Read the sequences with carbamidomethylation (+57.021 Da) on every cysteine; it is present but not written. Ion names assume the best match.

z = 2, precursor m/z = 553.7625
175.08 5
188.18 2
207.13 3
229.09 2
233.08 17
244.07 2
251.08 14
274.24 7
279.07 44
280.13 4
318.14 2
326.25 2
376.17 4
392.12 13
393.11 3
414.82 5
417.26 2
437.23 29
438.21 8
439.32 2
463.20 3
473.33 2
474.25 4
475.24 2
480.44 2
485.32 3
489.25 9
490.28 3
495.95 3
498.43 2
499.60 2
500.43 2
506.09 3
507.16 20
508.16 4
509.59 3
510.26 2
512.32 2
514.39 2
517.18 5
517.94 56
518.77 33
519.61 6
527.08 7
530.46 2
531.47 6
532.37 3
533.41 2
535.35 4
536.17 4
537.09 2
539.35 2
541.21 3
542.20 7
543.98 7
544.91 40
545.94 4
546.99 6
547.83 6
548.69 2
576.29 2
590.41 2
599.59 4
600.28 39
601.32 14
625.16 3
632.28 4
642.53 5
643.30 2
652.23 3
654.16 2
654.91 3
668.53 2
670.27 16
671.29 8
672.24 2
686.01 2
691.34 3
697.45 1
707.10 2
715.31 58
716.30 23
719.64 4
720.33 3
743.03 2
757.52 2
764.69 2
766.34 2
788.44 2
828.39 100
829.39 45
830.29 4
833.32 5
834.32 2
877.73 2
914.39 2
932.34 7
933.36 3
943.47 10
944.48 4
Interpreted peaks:
* 175.08 = y1
* 274.24 = y2
* 437.23 = y3
* 600.28 = y4
* 715.31 = y5
* 828.39 = y6
* 943.47 = y7
* 279.07 = b2
* 392.12 = b3
* 507.16 = b4
* 670.27 = b5
* 833.32 = b6
* 932.34 = b7
* 489.25 = b4-H2O
* 652.23 = b5-H2O
* 251.08 = a2
* 544.91 = precursor-H2O++
* 393.11 = b3 13C
* 438.21 = y3 13C
* 490.28 = b4-H2O 13C
* 508.16 = b4 13C
* 601.32 = y4 13C
* 671.29 = b5 13C
* 716.30 = y5 13C
* 829.39 = y6 13C
* 834.32 = b6 13C
* 933.36 = b7 13C
* 944.48 = y7 13C
Suggested sequence: YDLDYYVR (very high)
Modifications: none
Elemental formula: C52H71N11O16
Calculated mass: 1105.5080 Da
Observed mass: 1105.510 Da
Stretches of unproven order: none

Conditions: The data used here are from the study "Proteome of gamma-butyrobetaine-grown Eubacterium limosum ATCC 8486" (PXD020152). The specimen is from Eubacterium limosum. Sample conditions: strain: ATCC 8486; genome: CP019962.1; material: cells; treatment: gamma-butyrobetaine as growth substrate; dose: 50 mM; medium: defined anaerobic low salt medium. Digestion was done with trypsin. The measurements were made on Orbitrap Fusion. Fragment m/z values are accurate only to about 0.5.